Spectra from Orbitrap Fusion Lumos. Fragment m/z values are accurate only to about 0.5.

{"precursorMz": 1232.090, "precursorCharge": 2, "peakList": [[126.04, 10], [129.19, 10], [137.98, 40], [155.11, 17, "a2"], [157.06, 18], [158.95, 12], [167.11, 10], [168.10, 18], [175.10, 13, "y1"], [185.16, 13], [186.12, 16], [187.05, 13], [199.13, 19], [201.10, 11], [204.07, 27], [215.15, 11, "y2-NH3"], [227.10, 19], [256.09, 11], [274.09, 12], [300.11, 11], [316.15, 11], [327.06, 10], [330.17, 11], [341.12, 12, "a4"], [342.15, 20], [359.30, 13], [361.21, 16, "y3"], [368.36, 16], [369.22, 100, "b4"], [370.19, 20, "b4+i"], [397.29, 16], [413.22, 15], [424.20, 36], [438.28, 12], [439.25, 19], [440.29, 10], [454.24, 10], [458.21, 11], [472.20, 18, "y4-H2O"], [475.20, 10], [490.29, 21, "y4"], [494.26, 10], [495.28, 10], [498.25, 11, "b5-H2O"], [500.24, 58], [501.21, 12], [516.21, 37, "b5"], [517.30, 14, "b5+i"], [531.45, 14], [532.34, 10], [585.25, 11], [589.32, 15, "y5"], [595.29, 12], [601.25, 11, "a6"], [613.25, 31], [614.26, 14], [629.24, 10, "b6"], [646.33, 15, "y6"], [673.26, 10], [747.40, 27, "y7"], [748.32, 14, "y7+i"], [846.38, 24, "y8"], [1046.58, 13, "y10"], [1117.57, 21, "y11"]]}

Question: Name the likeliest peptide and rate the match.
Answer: (-17.03)-QAADM(+15.99)ILLDDNFASIVTGVEEGR (0.99)

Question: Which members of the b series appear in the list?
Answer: b4, b5 and b6.

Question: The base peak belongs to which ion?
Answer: m/z 369.22 is identified as b4, representing the first 4 residues (QAAD), charge 1+.

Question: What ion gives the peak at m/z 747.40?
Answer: The ion observed at m/z 747.40 is y7. It represents the last 7 residues (TGVEEGR), charge 1+.